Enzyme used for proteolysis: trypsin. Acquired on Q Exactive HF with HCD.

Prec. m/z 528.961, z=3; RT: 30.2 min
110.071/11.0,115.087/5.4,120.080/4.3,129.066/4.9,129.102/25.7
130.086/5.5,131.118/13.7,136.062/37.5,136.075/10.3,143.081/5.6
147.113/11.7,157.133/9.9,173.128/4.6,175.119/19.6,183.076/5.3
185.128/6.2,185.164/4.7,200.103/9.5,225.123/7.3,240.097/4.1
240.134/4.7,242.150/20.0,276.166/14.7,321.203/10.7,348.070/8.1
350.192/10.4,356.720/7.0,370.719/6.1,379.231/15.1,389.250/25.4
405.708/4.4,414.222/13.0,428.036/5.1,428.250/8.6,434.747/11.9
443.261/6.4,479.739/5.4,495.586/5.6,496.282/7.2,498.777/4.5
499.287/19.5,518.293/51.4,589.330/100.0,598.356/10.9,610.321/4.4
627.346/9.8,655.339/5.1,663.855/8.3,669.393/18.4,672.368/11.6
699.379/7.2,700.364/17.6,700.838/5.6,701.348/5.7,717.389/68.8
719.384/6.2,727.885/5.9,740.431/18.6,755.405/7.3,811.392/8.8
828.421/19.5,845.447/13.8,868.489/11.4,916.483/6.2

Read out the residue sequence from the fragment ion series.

For precursor m/z 528.961 and charge 3+: neutral mass 1583.861 Da.

Series: y; read from: C-terminus; start: water plus a proton (19.018):
y1 175.119: +156.101 = R
y2 276.166: +101.047 = T
y3 389.250: +113.084 = L/I
y4 518.293: +129.043 = E
y5 589.330: +71.037 = A
y6 717.389: +128.059 = Q
y7 845.447: +128.058 = Q
y8 916.483: +71.036 = A
Taking the last y ion from MH+ leaves 668.39 = unidentified residues

b ladder (N-terminus first), start = proton (1.007):
b2 242.150: +241.143 = possibly L/I + Q
b4 499.287: +257.137 = possibly E + K, or R + T
b5 598.356: +99.069 = V
b6 669.393: +71.037 = A
b7 740.431: +71.038 = A
b8 868.489: +128.058 = Q

Reading, N- to C-terminus: (241.143 Da)(257.137 Da)VAAQQAELTR (unresolved stretches are given as masses). Mass does not tell L from I, so L stands for either.

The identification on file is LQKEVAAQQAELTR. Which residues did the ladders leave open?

LQ accounts for the 241.143 gap (calc. 241.143).
KE accounts for the 257.137 gap (calc. 257.138).
Its calculated mass is 1583.863 Da, and the precursor gives 1583.861.

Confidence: 99%
Interpreted peaks: 589.330 (y5); 717.389 (y6); 518.293 (y4); 389.250 (y3); 242.150 (b2); 175.119 (y1); 499.287 (b4); 828.421 (y7-NH3); 740.431 (b7); 669.393 (b6); 700.364 (y6-NH3); 276.166 (y2); 845.447 (y7); 414.222 (y7-H2O++); 434.747 (b8++); 672.368 (y12++); 868.489 (b8); 598.356 (b5); 350.192 (y6-H2O++); 200.103 (internal AQ); 428.250 (internal KEVA); 663.855 (y12-NH3++); 225.123 (b2-NH3); 699.379 (y6-H2O); 916.483 (y8); 370.719 (b7++); 727.885 (y13-NH3++); 143.081 (internal AA); 115.087 (internal AA-CO); 498.777 (b9++)